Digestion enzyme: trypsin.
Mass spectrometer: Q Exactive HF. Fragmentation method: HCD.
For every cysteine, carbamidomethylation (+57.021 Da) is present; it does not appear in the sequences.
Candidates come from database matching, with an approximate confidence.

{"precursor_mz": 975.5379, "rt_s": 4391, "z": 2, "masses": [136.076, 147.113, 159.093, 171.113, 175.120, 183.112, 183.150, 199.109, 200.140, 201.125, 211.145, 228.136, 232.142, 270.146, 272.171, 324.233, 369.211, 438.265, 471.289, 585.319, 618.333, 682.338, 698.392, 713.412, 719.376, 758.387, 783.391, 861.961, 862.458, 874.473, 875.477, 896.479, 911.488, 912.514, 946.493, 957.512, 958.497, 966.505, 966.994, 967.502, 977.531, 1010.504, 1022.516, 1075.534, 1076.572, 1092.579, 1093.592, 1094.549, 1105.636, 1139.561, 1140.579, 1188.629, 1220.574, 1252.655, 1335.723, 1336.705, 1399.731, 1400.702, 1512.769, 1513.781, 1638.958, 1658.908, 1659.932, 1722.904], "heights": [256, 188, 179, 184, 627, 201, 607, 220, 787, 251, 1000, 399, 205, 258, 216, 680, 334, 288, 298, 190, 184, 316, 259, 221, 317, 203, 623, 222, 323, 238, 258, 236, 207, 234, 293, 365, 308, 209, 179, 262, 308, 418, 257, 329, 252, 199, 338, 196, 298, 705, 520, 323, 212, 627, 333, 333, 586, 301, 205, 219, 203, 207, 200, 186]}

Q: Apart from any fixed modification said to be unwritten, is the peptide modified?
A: Yes, namely deamidation on Q8 and oxidation on M14.

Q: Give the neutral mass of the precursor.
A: Result 1949.061 Da; calc: (m/z − 1.00728) × 2.

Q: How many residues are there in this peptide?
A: Residue count: 17.

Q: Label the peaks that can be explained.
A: 175.12: y1 +R | 232.14: y2 +G | 682.34: y6 | 783.39: y7 +T | 896.48: y8 +I | 1010.50: y9 +N | 1139.56: y10 +Q[Deamidated] | 1252.66: y11 +L | 1399.73: y12 +F | 1512.77: y13 +L | 1722.90: y15 +PL | 861.96: y15²⁺ | 228.14: b2 +NI | 438.27: b4 +PL | 200.14: a2 | 966.51: precursor-H2O²⁺ | 324.23: int. IPL | 862.46: y15²⁺ 13C | 1513.78: y13 13C

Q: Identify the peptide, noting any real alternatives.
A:
* NIPLLFLQ[Deamidated]NITGFM[Oxidation]VGR (98%)

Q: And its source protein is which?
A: Methylcrotonoyl-CoA carboxylase beta chain, mitochondrial (MCCC2, Q9HCC0), residues 395 to 411.

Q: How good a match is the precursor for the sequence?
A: theoretical_mz=975.5295; error=+8.6 ppm.

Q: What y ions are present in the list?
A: y1, y2, y6, y7, y8, y9, y10, y11, y12, y13 and y15.